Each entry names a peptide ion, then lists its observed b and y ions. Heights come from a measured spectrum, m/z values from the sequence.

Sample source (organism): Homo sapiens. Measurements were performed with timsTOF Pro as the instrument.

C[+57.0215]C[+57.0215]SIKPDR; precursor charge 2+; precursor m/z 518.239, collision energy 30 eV
(321.069 71.7) (b2)
(387.199 100.0) (y3)
(515.294 61.6) (y4)
(628.378 78.8) (y5)
(715.410 72.7) (y6)
(861.359 36.4) (b7)

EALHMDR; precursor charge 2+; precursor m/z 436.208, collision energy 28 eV
(290.146 21.5) (y2)
(314.171 25.0) (b3)
(421.186 100.0) (y3)
(558.245 85.7) (y4)
(671.329 48.5) (y5)
(697.297 14.3) (b6)
(742.366 44.0) (y6)

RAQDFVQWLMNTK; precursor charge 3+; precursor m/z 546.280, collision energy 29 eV
(356.204 43.3) (b3)
(362.203 31.0) (y3)
(471.231 72.8) (b4)
(493.244 27.6) (y4)
(606.328 35.3) (y5)
(618.299 100.0) (b5)
(717.368 25.3) (b6)
(792.407 32.6) (y6)
(845.426 61.3) (b7)
(920.466 31.8) (y7)
(1031.506 29.5) (b8)

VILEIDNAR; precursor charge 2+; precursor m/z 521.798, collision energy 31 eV
(213.160 46.1) (b2)
(246.156 32.3) (y2)
(326.244 30.7) (b3)
(455.286 7.8) (b4)
(717.353 58.2) (y6)
(830.437 100.0) (y7)

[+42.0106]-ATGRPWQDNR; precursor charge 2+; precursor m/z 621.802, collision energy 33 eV
(525.278 31.0) (b5)
(718.327 34.9) (y5)
(815.379 100.0) (y6)
(1068.486 34.1) (b9)
(1129.550 32.9) (y9)

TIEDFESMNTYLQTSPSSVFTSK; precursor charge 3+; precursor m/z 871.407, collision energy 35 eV
(335.193 55.2) (y3)
(470.243 100.0) (y9++)
(482.261 61.2) (y4)
(581.329 54.5) (y5)
(606.277 55.2) (b5)
(641.338 53.3) (y12++)
(668.361 69.1) (y6)
(722.870 49.1) (y13++)
(735.320 48.5) (b6)
(755.393 32.7) (y7)
(822.352 46.7) (b7)
(852.446 54.0) (y8)
(939.451 24.2) (y17++)
(939.478 44.8) (y9)
(1040.526 40.6) (y10)
(1067.435 21.8) (b9)
(1077.507 50.9) (y19++)
(1168.483 32.7) (b10)
(1168.584 77.0) (y11)
(1199.541 43.6) (y21++)
(1281.668 25.5) (y12)

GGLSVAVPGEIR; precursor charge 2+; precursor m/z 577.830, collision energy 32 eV
(315.166 36.1) (b4)
(474.267 37.3) (y4)
(571.320 100.0) (y5)
(670.388 55.4) (y6)
(741.425 62.3) (y7)
(840.494 58.3) (y8)
(927.526 36.5) (y9)

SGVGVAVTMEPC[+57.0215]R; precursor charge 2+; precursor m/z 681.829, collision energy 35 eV
(301.151 100.0) (b4)
(432.202 76.0) (y3)
(471.256 90.0) (b6)
(793.333 81.0) (y6)
(892.402 85.0) (y7)
(963.439 66.0) (y8)
(1062.507 44.0) (y9)
(1119.529 29.0) (y10)

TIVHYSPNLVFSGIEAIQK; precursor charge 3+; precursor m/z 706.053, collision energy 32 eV
(275.171 17.2) (y2)
(314.207 28.3) (b3)
(388.255 19.5) (y3)
(399.711 21.8) (b7++)
(423.240 51.7) (y8++)
(451.266 33.1) (b4)
(456.732 57.6) (b8++)
(459.293 31.5) (y4)
(496.774 27.2) (y9++)
(513.274 54.9) (b9++)
(562.809 23.6) (b10++)
(588.335 37.9) (y5)
(614.330 32.9) (b5)
(636.343 24.0) (b11++)
(679.859 21.5) (b12++)
(701.362 37.9) (b6)
(701.419 32.9) (y6)
(758.441 100.0) (y7)
(764.912 25.2) (b14++)
(829.433 12.2) (b15++)
(845.473 63.3) (y8)
(864.951 13.6) (b16++)
(912.457 59.9) (b8)
(992.541 87.1) (y9)
(1025.542 34.9) (b9)
(1091.609 10.7) (y10)
(1124.610 51.3) (b10)
(1271.678 20.9) (b11)
(1415.732 6.3) (b13)
(1528.816 12.5) (b14)

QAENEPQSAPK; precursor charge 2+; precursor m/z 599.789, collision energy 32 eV
(244.166 100.0) (y2)
(530.293 7.5) (y5)
(627.346 58.3) (y6)
(669.284 74.2) (b6)
(756.389 35.0) (y7)
(797.342 51.7) (b7)
(870.432 75.0) (y8)
(1070.511 60.8) (y10)

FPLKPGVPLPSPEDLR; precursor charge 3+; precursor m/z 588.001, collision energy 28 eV
(370.229 100.0) (b7++)
(407.209 97.4) (y7++)
(418.755 99.1) (b8++)
(486.307 41.9) (b4)
(567.340 74.4) (b11++)
(629.325 50.4) (y5)
(716.357 78.6) (y6)
(739.450 75.2) (b7)
(813.410 94.0) (y7)
(926.494 57.3) (y8)
(949.587 71.8) (b9)

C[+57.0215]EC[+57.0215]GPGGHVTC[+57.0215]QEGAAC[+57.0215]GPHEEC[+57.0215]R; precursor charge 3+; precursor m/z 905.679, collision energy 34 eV
(335.150 64.8) (y2)
(464.192 96.3) (y3)
(522.703 100.0) (y8++)
(593.235 47.2) (y4)
(884.368 59.3) (y7)
(930.875 96.3) (y16++)
(954.356 62.1) (b9)
(999.404 95.4) (y17++)
(1044.399 47.2) (y8)
(1055.403 45.4) (b10)
(1056.426 66.7) (y19++)
(1133.463 17.6) (y21++)
(1243.494 23.1) (y11)
(1472.535 59.3) (b13)

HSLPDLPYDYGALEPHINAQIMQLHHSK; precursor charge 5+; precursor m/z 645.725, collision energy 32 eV
(338.182 37.4) (b3)
(371.204 39.0) (y3)
(380.703 27.8) (b7++)
(462.235 51.3) (b8++)
(550.262 100.0) (b5)
(663.346 89.8) (b6)
(710.380 50.8) (y12++)
(749.405 37.4) (y6)
(778.909 43.3) (y13++)
(827.436 33.7) (y14++)
(880.446 32.6) (y7)
(948.499 35.3) (y16++)
(984.018 48.1) (y17++)
(1012.528 34.8) (y18++)
(1038.489 20.3) (b9)
(1419.753 20.8) (y12)

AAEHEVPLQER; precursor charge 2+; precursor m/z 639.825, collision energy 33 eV
(272.124 52.5) (b3)
(409.183 33.9) (b4)
(538.226 65.0) (b5)
(637.294 42.4) (b6)
(642.357 100.0) (y5)
(741.425 57.1) (y6)
(870.468 58.7) (y7)
(975.489 44.6) (b9)